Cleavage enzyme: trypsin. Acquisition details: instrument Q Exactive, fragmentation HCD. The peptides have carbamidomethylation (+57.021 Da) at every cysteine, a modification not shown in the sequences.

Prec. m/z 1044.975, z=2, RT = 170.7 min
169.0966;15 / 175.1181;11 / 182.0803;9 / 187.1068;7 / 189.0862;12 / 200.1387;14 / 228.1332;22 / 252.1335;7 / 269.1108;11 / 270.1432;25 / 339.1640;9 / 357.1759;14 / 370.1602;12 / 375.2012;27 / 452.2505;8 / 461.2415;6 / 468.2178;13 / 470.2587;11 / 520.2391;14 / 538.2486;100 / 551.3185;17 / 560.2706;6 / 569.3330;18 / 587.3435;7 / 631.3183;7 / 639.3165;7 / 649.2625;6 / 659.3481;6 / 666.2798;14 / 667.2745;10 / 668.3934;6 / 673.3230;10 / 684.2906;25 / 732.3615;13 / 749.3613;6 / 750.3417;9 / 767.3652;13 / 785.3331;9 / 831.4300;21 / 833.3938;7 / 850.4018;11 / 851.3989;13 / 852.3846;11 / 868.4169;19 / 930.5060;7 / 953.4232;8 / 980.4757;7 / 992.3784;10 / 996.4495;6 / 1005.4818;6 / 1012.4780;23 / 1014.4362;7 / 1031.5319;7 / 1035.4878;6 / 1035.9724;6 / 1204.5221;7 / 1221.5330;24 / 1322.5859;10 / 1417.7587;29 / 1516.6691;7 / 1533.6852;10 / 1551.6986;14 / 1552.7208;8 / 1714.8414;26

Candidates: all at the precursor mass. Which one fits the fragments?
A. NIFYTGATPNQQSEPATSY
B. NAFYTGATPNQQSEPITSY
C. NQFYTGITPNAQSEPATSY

A. Matched b and y fragment ions: 12 for A, 3 for B and 6 for C.

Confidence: very strong
Assignments: y5 = 538.2486 | b3 = 375.2012 | internal ATP = 270.1432 | internal PNQQSE = 684.2906 | y11 = 1221.5330 | b2 = 228.1332 | b8 = 868.4169 | internal PA = 169.0966 | a2 = 200.1387 | y5-18 = 520.2391 | b14 = 1551.6986 | internal PATS = 357.1759 | internal PNQQ = 468.2178 | b7 = 767.3652 | internal TS = 189.0862 | y3 = 370.1602 | b8-18 = 850.4018 | y2 = 269.1108 | y12 = 1322.5859 | b14-18 = 1533.6852 | b7-17 = 750.3417 | y1 = 182.0803 | internal ATP-18 = 252.1335 | b5 = 639.3165 | precursor-18^2+ = 1035.9724 | b7-18 = 749.3613